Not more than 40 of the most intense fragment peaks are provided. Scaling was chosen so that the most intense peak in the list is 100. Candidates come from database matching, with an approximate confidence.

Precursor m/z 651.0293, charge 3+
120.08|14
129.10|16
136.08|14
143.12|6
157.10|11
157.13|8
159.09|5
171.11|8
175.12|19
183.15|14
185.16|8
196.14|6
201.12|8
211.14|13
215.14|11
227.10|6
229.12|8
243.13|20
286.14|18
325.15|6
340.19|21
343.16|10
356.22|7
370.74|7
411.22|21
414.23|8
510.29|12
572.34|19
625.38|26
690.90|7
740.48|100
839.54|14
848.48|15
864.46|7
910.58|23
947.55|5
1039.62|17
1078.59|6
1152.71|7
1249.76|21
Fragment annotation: y(1) +R at 175.12; y(6) at 740.48; y(6)²⁺ at 370.74; y(7) +V at 839.54; y(8) +A at 910.58; y(9) +E at 1039.62; y(10) +L at 1152.71; y(11) +P at 1249.76; y(11)²⁺ at 625.38; y(12)²⁺ +M at 690.90; b(3) +GDL at 286.14; b(4) +G at 343.16; b(4)-H2O at 325.15; GV-CO internal at 129.10; LG-CO internal at 143.12; GV internal at 157.10; LG internal at 171.11; PL-CO internal at 183.15; DL-CO internal at 201.12; PL internal at 211.14; LE-CO internal at 215.14; DL internal at 229.12; LE internal at 243.13; PLE internal at 340.19; PLEA internal at 411.22; PLEAV internal at 510.29
Candidates, best first:
#1 GDLGVEMPLEAVPLVQKR (0.99)
PTMs: none
Chemical formula: C86H147N23O26S
Calculated mass: 1950.0608 Da
Mass error: +2.7 ppm
Intensity explained: 77%
Backbone bonds with an ion: 10 of 17
Residues whose order the peaks leave open: G1-L3, V5-E6, P13-K17

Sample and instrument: Sample details: organism: Homo sapiens; material: ancient dental calculus; protein fraction: insoluble (GuHCl). Proteins were proteolysed with trypsin.